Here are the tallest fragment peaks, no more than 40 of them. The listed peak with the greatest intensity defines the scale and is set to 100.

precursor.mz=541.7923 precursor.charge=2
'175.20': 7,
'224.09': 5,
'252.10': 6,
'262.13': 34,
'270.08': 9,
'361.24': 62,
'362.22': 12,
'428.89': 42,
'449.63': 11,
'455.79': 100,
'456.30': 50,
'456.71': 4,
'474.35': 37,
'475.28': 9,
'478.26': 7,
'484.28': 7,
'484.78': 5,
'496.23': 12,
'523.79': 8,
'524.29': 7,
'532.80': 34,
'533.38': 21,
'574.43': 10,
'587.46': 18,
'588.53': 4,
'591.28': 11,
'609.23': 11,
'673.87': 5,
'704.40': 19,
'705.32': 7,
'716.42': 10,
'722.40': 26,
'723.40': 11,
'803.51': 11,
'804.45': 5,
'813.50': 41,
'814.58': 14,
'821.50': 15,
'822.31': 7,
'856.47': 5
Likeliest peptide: DGPPELIVSR
Confidence in the match: confident, 99%
Modified residues: none
Chemical formula: C47H79N13O16
Calculated monoisotopic mass: 1081.5768 Da
Bonds covered: 9 of 9
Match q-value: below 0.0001
Protein: Uroporphyrinogen decarboxylase (AB1Y20_009856, A0AB34K2Q5)
Location: 364-373
Stretches of unproven order: none
Interpreted peaks:
- y1, 175.20
- b3-H2O, 252.10
- y2, 262.13
- b3, 270.08
- y3, 361.24
- y3+i, 362.22
- y8^2, 455.79
- y4, 474.35
- y4+i, 475.28
- b5-H2O, 478.26
- y9^2, 484.28
- b5, 496.23
- prec-H2O^2, 532.80
- y5, 587.46
- y5+i, 588.53
- b6-H2O, 591.28
- b6, 609.23
- b7-H2O, 704.40
- b7-H2O+i, 705.32
- y6, 716.42
- b7, 722.40
- b7+i, 723.40
- b8-H2O, 803.51
- y7, 813.50
- y7+i, 814.58
- b8, 821.50
- b8+i, 822.31

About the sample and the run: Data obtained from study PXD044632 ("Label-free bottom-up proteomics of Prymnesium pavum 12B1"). The sample was obtained from Prymnesium parvum. The sample: strain: 12B1; material: lyophilized cell pellet; extract: tryptic peptides (urea/SDS lysate). Protein cleavage by trypsin. Which instrument and fragmentation? Orbitrap Fusion and CID. The fragment scans are low resolution (about ±0.5 m/z).